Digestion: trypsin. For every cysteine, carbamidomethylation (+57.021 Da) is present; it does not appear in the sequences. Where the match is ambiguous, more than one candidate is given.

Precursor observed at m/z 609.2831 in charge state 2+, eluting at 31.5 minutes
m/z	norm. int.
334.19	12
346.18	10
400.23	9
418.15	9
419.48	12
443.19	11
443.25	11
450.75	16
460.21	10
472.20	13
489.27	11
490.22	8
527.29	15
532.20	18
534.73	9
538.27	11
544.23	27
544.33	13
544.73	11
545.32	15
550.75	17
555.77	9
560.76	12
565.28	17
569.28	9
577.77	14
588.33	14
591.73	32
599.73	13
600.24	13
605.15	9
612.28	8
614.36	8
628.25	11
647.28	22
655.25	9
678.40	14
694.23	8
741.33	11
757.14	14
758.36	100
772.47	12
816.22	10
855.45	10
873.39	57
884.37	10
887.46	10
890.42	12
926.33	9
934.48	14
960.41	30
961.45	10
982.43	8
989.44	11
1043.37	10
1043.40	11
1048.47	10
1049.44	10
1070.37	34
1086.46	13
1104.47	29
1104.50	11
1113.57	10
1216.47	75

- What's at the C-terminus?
  Arginine (R).

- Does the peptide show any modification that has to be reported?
  Yes. Modification entry: phosphorylation on Y9.

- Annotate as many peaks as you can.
  418.15 = y_2 +Y[Phospho]R; 758.36 = y_5 +ILN; 873.39 = y_6 +D; 960.41 = y_7 +S; 1104.47 = y_9 +GS; 460.21 = b_5; 628.25 = y_4-NH3; 741.33 = y_5-NH3; 472.20 = y_7-NH3²⁺; 1086.46 = y_9-H2O; 544.23 = y_9-NH3²⁺

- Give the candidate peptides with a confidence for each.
  LGSSDILNY[Phospho]R - confident

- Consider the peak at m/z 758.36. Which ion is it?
  The ion y_5 accounts for m/z 758.36: the last 5 residues (ILNYR), charge 1+.